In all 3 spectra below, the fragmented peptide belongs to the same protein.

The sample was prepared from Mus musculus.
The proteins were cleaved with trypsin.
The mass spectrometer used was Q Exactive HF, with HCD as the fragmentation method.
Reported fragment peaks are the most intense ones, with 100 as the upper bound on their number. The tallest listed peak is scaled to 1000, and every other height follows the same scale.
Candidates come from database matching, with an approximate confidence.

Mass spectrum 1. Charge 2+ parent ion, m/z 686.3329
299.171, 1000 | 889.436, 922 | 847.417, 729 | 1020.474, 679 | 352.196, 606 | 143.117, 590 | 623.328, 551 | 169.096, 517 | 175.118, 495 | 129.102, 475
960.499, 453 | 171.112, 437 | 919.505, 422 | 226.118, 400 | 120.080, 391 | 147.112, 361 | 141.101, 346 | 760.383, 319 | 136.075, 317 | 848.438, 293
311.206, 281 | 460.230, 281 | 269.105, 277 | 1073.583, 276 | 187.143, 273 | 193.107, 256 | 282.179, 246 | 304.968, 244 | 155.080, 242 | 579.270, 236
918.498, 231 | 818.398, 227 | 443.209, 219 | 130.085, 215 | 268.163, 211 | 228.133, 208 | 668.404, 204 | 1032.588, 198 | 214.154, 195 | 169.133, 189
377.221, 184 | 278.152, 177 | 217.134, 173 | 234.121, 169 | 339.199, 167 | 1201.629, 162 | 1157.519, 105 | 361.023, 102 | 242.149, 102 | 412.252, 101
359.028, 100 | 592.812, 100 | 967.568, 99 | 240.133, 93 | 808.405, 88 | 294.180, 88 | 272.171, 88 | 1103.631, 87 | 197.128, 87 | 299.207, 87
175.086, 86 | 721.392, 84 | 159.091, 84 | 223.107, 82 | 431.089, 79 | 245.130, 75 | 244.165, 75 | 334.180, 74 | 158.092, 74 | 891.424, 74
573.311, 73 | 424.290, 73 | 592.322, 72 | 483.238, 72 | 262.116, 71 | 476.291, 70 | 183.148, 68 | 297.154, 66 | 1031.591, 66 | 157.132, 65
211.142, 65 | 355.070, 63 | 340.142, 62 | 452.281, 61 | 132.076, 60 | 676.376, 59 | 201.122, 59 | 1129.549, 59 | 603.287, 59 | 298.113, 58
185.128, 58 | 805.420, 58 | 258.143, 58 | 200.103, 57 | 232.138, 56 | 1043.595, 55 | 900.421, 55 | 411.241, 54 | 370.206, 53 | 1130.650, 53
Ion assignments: [(158.092, "y1-NH3"), (175.118, "y1"), (187.143, "a2"), (197.128, "b2-H2O"), (340.142, "HMA internal"), (352.196, "b3"), (443.209, "y4-NH3"), (460.230, "y4"), (483.238, "b4"), (573.311, "y5"), (579.270, "y10++"), (818.398, "y7"), (889.436, "y8"), (1020.474, "y9"), (1157.519, "y10")]
Proposed peptide: TLHMAMNLPGMR
Probability correct: 99%
Probably mixed in: LGPALATGNVVVMK, charge 2, m/z 685.39; its peaks: y1 147.112, b2 171.112, b3 268.163, y2 278.152, b4 339.199, y3 377.221, b5 452.281, y4 476.291, y9 918.498, y10 1031.591

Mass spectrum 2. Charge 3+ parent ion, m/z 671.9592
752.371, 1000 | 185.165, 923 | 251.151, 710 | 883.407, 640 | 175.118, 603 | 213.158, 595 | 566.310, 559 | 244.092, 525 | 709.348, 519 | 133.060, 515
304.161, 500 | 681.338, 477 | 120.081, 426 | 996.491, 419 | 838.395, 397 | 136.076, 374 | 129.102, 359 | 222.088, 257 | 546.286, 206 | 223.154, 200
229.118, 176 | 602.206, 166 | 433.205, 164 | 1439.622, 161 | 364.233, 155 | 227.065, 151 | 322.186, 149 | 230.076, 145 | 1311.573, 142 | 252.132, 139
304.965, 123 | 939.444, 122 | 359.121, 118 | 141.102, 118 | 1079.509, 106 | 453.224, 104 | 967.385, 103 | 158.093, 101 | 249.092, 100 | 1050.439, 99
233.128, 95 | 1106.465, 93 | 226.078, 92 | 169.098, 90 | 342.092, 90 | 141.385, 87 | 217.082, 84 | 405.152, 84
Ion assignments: [(120.081, "F immonium"), (141.102, "PA-CO internal"), (158.093, "y1-NH3"), (169.098, "PA internal"), (175.118, "y1"), (226.078, "b2-H2O"), (227.065, "b2-NH3"), (229.118, "DL internal"), (230.076, "DN internal"), (244.092, "b2"), (322.186, "y2"), (342.092, "b3-NH3"), (359.121, "b3"), (433.205, "y7-H2O++"), (453.224, "y3"), (566.310, "y4"), (602.206, "b5"), (681.338, "y5"), (752.371, "y6"), (883.407, "y7"), (996.491, "y8")]
Proposed peptide: DQDNEPATM(ox)LMADLMFR
Probability correct: 99%

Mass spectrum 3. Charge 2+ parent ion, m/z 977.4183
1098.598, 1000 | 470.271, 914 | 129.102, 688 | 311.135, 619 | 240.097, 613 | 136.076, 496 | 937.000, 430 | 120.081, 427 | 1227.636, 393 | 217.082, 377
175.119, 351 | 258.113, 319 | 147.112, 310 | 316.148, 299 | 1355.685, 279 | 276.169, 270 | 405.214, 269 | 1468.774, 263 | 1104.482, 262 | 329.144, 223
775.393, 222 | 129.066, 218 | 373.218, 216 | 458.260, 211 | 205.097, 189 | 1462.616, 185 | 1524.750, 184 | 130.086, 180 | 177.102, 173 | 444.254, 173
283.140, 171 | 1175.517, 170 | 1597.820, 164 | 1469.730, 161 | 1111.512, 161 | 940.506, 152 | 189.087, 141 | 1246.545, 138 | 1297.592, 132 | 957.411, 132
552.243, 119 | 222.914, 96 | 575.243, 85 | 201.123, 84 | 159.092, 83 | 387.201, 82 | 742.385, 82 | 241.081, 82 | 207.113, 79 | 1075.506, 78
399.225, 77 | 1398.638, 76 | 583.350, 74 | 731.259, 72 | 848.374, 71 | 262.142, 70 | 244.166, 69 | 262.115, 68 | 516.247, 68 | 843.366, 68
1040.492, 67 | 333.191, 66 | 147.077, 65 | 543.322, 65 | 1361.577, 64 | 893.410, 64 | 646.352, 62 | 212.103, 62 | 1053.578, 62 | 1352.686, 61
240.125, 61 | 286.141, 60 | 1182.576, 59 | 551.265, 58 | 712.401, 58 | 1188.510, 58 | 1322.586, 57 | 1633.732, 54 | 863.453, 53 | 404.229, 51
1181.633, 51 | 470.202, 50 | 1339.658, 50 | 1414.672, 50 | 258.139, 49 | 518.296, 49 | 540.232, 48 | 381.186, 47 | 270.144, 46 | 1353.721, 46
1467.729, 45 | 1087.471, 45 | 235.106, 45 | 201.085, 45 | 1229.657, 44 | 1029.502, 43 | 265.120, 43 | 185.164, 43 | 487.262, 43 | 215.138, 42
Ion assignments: [(120.081, "F immonium"), (129.102, "y1-H2O"), (130.086, "y1-NH3"), (136.076, "Y immonium"), (147.112, "y1"), (159.092, "W immonium"), (240.097, "b2-H2O"), (241.081, "b2-NH3"), (258.113, "b2"), (311.135, "b3-H2O"), (329.144, "b3"), (333.191, "y2"), (387.201, "y3-NH3"), (404.229, "y3"), (487.262, "y4-CH4SO"), (551.265, "y4"), (575.243, "b5-H2O"), (843.366, "y6"), (893.410, "y7-CH4SO"), (957.411, "y7"), (1104.482, "y8"), (1111.512, "y9-CH4SO"), (1175.517, "y9"), (1246.545, "y10"), (1361.577, "y11"), (1398.638, "y12-CH4SO"), (1462.616, "y12")]
Proposed peptide: EQAYTDAAFNYEM(ox)AWK
Probability correct: 99%

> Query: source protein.
Tetratricopeptide repeat protein 21B (Ttc21b, Q0HA38).

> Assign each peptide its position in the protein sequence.
TLHMAMNLPGMR (585-596), DQDNEPATMLMADLMFR (947-963), EQAYTDAAFNYEMAWK (1243-1258).

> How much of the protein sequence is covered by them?
3% of the sequence (45 out of 1315 residues).